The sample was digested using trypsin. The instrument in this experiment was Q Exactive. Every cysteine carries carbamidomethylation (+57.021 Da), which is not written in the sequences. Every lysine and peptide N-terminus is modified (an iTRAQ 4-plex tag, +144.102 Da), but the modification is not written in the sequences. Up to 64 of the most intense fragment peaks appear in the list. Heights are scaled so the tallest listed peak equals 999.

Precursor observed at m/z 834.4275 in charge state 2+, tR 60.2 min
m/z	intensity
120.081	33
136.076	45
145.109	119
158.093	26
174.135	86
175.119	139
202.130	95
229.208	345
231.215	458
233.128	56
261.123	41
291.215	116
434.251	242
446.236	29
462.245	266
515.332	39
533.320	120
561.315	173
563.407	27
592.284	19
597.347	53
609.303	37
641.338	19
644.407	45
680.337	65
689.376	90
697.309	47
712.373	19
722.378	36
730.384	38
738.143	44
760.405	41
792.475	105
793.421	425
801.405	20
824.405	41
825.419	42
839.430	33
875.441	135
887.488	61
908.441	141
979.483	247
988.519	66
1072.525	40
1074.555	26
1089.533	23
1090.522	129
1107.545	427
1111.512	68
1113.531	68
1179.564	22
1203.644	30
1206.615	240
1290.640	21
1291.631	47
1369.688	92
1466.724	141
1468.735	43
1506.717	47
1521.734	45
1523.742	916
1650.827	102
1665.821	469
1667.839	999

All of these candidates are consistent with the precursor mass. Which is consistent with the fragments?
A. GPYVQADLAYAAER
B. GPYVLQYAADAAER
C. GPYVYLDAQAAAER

Answer: A
Matching b and y ions: 18 for A, 9 for B and 9 for C.

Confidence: 99%
What each peak is: 175.119: y1 +R, 446.236: y4 +AAE, 609.303: y5 +Y, 680.337: y6 +A, 793.421: y7 +L, 908.441: y8 +D, 979.483: y9 +A, 1107.545: y10 +Q, 1206.615: y11 +V, 1369.688: y12 +Y, 1466.724: y13 +P, 202.130: b1 +G, 462.245: b3 +PY, 561.315: b4 +V, 689.376: b5 +Q, 760.405: b6 +A, 875.441: b7 +D, 988.519: b8 +L, 158.093: y1-NH3, 592.284: y5-NH3, 1089.533: y10-H2O, 1090.522: y10-NH3, 174.135: a1, 434.251: a3, 533.320: a4, 825.419: precursor-H2O++, 233.128: int. PY-CO, 261.123: int. PY, 136.076: imm. Y, 145.109: cleaved tag